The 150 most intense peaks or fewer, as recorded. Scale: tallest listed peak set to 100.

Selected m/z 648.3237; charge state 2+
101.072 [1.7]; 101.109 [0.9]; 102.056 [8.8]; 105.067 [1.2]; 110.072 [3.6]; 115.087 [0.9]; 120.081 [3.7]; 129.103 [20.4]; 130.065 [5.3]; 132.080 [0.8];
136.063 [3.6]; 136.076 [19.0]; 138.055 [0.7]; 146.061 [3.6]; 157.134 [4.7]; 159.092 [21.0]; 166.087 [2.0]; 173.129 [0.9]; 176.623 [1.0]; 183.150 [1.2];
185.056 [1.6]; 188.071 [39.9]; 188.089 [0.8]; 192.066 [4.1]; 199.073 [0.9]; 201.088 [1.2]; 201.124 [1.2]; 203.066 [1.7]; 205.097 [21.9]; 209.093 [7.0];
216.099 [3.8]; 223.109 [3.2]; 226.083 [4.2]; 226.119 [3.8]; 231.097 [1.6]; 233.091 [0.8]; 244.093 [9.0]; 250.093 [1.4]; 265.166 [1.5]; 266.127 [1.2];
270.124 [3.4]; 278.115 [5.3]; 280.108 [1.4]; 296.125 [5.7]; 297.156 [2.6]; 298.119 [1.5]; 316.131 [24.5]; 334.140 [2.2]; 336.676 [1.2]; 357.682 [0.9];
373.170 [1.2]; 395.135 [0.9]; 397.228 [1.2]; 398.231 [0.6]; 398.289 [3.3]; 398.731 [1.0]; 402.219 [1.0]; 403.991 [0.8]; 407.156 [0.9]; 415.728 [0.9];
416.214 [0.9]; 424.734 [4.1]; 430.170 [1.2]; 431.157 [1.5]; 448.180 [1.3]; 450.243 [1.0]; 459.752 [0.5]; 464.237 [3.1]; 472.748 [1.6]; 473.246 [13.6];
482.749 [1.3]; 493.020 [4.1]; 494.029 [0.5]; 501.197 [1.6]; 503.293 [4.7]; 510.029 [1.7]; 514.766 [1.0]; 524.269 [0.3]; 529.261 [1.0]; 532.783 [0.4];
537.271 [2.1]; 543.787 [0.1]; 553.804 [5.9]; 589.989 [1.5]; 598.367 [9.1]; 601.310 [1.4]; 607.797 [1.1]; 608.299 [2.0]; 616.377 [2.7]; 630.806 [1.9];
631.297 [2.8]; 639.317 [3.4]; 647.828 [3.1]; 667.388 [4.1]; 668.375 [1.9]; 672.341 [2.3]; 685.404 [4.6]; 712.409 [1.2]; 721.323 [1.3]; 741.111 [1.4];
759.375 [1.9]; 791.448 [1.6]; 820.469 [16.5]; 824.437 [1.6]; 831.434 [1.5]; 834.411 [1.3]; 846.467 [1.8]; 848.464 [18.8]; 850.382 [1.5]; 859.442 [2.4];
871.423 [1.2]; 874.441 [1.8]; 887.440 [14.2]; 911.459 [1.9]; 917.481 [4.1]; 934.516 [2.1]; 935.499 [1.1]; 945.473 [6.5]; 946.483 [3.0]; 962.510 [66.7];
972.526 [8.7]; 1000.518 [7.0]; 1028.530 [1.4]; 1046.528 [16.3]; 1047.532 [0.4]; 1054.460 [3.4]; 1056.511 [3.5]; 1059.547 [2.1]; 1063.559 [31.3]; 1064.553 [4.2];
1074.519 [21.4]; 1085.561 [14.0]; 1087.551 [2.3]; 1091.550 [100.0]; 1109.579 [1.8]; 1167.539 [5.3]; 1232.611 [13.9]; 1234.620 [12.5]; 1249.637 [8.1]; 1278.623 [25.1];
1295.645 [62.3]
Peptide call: KLRAESYNEW
Probability correct: 99%
Modified residues: none
Molecular formula: C58H86N16O18
Error: +1.7 ppm
From protein: Lysine-specific demethylase 5B (KDM5B, Q9UGL1)
Residues: 749-758
Protein's organism: Homo sapiens
Fragment matches: a1 at 101.109, imm E at 102.056, imm Y at 136.076, imm W at 159.092, int(AE) at 201.088, y1 at 205.097, int(NE-CO) at 216.099, int(NE-H2O) at 226.083, int(NE) at 244.093, int(YN) at 278.115, y2-H2O at 316.131, y2 at 334.140, b3 at 398.289, int(YNE) at 407.156, b7-H2O^2+ at 415.728, b7^2+ at 424.734, y3-H2O at 430.170, y3-NH3 at 431.157, y3 at 448.180, b8-H2O^2+ at 472.748, b8-NH3^2+ at 473.246, b9-H2O^2+ at 537.271, b5 at 598.367, p-H2O^2+ at 639.317, b6-H2O at 667.388, b6-NH3 at 668.375, b6 at 685.404, a7 at 820.469, b7-NH3 at 831.434, b7 at 848.464, a8 at 934.516, b8-NH3 at 945.473, b8-NH3 iso1 at 946.483, b8 at 962.510, y8 at 1054.460, a9 at 1063.559, b9-NH3 at 1074.519, b9 at 1091.550, y9 at 1167.539, p at 1295.645

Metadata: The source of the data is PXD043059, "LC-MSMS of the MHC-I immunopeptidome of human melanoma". The biological source of the sample is Homo sapiens. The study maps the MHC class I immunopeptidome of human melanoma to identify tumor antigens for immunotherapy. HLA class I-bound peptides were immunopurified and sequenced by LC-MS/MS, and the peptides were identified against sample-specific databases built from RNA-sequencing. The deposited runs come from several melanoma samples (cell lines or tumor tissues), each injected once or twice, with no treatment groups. Sample details: extract: MHC class I immunoprecipitated peptides. No digest: the peptides were measured without adding a protease. Instrument | orbitrap.